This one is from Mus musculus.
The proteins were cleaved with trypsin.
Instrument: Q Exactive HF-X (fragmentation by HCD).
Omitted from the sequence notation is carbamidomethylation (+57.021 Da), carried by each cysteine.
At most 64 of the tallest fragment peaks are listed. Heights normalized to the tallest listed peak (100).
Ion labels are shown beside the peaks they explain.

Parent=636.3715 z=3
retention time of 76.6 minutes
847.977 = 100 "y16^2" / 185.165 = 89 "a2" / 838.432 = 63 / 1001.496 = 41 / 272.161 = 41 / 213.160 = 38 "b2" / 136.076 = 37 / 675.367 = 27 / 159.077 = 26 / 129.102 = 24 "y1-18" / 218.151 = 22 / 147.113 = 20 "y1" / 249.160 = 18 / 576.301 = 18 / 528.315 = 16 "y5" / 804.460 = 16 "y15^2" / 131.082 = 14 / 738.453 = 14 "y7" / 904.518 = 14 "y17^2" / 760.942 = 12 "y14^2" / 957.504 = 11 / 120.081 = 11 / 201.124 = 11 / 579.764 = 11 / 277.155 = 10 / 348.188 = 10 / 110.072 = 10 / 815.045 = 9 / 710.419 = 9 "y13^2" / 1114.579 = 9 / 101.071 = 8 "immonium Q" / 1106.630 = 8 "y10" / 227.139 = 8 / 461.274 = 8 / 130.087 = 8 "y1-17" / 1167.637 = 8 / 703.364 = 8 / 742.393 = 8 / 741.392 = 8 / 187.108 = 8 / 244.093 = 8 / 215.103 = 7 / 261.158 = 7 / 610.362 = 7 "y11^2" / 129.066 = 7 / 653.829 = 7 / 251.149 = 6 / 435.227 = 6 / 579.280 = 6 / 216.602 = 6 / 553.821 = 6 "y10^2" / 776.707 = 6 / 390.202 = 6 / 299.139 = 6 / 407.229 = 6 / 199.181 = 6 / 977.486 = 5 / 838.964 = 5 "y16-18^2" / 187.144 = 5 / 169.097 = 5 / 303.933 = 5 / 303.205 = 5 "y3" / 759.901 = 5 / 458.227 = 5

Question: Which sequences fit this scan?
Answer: VLSSTTVLPRDPLPQGVK, 0.99
Probable co-eluting peptide: SALYYVDLSGGK (2+, m/z 636.83): 159.077 is b2, 261.158 is y3, 272.161 is b3, 348.188 is y4, 435.227 is b4, 461.274 is y5, 576.301 is y6, 675.367 is y7, 838.432 is y8, 1001.496 is y9, 1114.579 is y10